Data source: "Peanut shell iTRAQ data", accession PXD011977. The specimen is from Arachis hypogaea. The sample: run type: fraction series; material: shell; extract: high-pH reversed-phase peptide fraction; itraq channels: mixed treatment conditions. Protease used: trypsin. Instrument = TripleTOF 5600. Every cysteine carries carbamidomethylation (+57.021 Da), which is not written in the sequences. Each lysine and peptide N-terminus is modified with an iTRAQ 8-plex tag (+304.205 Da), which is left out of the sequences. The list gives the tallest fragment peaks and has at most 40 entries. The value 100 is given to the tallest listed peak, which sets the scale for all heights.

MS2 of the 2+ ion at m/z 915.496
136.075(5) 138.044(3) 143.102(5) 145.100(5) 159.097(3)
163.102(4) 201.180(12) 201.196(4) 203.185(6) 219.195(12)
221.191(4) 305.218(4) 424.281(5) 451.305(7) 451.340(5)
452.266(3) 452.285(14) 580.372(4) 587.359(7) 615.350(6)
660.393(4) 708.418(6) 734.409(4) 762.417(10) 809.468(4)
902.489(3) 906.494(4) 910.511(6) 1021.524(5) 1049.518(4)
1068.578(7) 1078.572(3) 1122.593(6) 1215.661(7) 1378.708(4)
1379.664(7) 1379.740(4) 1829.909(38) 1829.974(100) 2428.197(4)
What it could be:
1. FYFSATTGAEK 99%
Modifications: only the fixed ones | Chemical formula: C71[13C]14H128N18[15N]2O24 | Calculated mass: 1828.9821 Da | Matched intensity: 31% | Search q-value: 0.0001 | From protein: Co-chaperone protein p23 (Ahy_B09g099264, A0A444XTA9) | Residues: 38-48 | Organism: Arachis hypogaea
Fragment annotation: Y immonium at 136.075; a1 at 424.281; b1 at 452.285; a2 at 587.359; b2 at 615.350; y4 at 708.418; a3 at 734.409; b3 at 762.417; y5 at 809.468; b5-H2O at 902.489; parent-H2O 2+ at 906.494; y6 at 910.511; b6 at 1021.524; y8 at 1068.578; b7 at 1122.593; y9 at 1215.661; y10 at 1378.708; b10 at 1379.664